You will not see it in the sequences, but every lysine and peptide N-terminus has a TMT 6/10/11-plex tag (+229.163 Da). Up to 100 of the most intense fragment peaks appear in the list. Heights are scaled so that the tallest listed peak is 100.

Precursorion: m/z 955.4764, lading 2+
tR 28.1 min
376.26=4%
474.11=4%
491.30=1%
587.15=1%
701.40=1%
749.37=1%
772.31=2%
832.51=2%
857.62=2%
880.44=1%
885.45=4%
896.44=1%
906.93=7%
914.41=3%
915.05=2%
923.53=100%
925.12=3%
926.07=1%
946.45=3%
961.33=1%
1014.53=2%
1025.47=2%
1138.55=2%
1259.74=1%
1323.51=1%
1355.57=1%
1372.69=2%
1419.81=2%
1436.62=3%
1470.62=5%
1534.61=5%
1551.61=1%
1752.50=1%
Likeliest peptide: EDINAIEM[+15.9949]EEDK
Est. probability: 0.99
Formula: C74[13C]8H134N16[15N]2O31S
Theoretical neutral mass: 1908.9392 Da
Share of listed intensity explained: 20%
Protein match: RNA-binding protein 25 (RBM25, P49756)
Location: 262-273
Fragment matches:
376.26 → y1
491.30 → y2
749.37 → y4
896.44 → y5
1436.62 → y10
474.11 → b2
701.40 → b4
772.31 → b5
885.45 → b6
1014.53 → b7
1534.61 → b11
857.62 → a6
946.45 → parent-H2O++

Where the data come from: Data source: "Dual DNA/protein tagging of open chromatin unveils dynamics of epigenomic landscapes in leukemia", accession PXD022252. The material is from Homo sapiens. Recorded for this sample: material: nuclear lysate; extract: streptavidin enrichment of biotin-tagged chromatin proteins. For digestion, trypsin was used. Mass spectrometer: LTQ Orbitrap. Fragmentation method: CID. The fragment scans are low resolution (about ±0.5 m/z).